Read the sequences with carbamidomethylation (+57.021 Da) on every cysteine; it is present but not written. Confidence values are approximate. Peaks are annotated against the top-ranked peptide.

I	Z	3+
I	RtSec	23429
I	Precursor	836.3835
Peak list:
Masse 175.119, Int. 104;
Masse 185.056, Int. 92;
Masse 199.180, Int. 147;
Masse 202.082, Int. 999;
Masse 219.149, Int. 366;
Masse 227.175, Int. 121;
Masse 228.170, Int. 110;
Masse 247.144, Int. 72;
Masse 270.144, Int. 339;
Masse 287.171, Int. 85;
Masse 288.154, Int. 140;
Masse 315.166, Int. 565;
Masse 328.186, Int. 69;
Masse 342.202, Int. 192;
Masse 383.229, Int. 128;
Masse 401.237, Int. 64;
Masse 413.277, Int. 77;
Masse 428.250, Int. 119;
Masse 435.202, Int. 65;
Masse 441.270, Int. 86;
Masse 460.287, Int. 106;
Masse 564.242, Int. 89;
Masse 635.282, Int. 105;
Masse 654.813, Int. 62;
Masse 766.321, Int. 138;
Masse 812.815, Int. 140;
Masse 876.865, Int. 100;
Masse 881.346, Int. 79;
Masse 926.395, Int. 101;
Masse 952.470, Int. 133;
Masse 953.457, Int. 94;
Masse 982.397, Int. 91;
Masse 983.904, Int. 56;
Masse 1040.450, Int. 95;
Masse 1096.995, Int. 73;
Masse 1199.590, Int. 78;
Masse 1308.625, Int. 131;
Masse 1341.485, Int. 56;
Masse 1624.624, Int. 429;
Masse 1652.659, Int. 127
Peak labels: 175.119 = y(1) +R, 435.202 = y(3) +ME, 564.242 = y(4) +E, 635.282 = y(5) +A, 766.321 = y(6) +M, 881.346 = y(7) +D, 982.397 = y(8) +T, 1341.485 = y(11) +DDE, 1624.624 = y(13) +PW, 812.815 = y(13)^2+, 876.865 = y(14)^2+ +K, 926.395 = y(15)^2+ +V, 983.904 = y(16)^2+ +D, 1040.450 = y(17)^2+ +L, 1096.995 = y(18)^2+ +I, 202.082 = b(2) +SN, 315.166 = b(3) +I, 428.250 = b(4) +I, 185.056 = b(2)-17, 287.171 = a(3), 199.180 = int. II-28, 227.175 = int. II, 228.170 = int. VK, 328.186 = int. LDV, 342.202 = int. ILD, 441.270 = int. ILDV
Candidate: SNIILDVKPWDDETDMAEMER (99%)
Modified residues: none
Formula: C106H167N27O39S2
Calculated monoisotopic mass: 2506.1356 Da
Error: -2.8 ppm
Share of listed intensity explained: 69%
Backbone bonds with an ion: 15 of 20
Protein match: Translation elongation factor EF1B beta/delta subunit guanine nucleotide exchange domain-containing protein (TRIADDRAFT_38008, B3S2B9)
Residues: 11-31
Residues whose order the peaks leave open: S1-N2, P9-W10, D11-E13, M19-E20
Probable second peptide in the scan: FVDGLMIHTGQPCVDYVDTAIR (3+), giving 247.144 = b(2), 460.287 = y(4), 952.470 = y(8), 1199.590 = b(11), 1308.625 = y(11)

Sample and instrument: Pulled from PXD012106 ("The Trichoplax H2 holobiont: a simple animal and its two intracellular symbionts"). The specimen is from Trichoplax sp. H2. The sample: material: whole animals. Proteins were cut into peptides with trypsin. Fragmentation was carried out by HCD, with Q Exactive as the instrument.